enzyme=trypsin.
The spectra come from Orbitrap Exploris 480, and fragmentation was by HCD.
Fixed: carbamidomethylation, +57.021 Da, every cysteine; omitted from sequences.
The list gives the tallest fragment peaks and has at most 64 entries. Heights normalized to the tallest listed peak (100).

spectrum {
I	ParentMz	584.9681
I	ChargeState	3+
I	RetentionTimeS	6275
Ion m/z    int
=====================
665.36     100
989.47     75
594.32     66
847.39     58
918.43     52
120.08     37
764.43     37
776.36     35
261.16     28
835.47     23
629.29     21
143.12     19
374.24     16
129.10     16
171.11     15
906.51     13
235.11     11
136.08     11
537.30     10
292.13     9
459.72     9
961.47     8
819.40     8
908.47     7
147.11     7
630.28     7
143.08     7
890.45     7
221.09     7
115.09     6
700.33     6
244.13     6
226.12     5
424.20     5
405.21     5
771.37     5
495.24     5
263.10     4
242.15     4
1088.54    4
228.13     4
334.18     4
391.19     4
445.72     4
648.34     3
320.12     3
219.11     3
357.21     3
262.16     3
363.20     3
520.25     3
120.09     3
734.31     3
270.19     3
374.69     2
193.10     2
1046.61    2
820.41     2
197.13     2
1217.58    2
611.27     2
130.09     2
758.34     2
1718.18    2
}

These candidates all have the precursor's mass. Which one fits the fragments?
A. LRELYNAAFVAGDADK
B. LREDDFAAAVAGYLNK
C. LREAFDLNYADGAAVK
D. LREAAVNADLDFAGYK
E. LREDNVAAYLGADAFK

The answer is B, LREDDFAAAVAGYLNK. The b and y ion matches total 3 for A, 20 for B, 3 for C, 4 for D and 3 for E.

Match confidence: 99%
Assigned peaks:
- 115.09: internal AA-CO
- 120.08: imm. F
- 129.10: y1-H2O
- 130.09: y1-NH3
- 136.08: imm. Y
- 143.08: internal AA
- 143.12: internal AV-CO
- 147.11: y1
- 171.11: internal AV
- 193.10: internal GY-CO
- 219.11: internal FA
- 221.09: internal GY
- 228.13: internal LN
- 235.11: internal DF-CO
- 242.15: internal AAV
- 244.13: y2-NH3
- 261.16: y2
- 263.10: internal DF
- 270.19: b2
- 292.13: internal AGY
- 334.18: internal GYL
- 357.21: y3-NH3
- 374.24: y3
- 391.19: internal YLN
- 405.21: internal AGYL
- 424.20: b7 2+
- 459.72: b8 2+
- 495.24: b9 2+
- 537.30: y4
- 594.32: y5
- 629.29: b5
- 648.34: y6-NH3
- 665.36: y6
- 758.34: b6-H2O
- 764.43: y7
- 776.36: b6
- 819.40: a7
- 820.41: y15 2+
- 835.47: y8
- 847.39: b7
- 906.51: y9
- 918.43: b8
- 961.47: a9
- 989.47: b9
- 1088.54: b10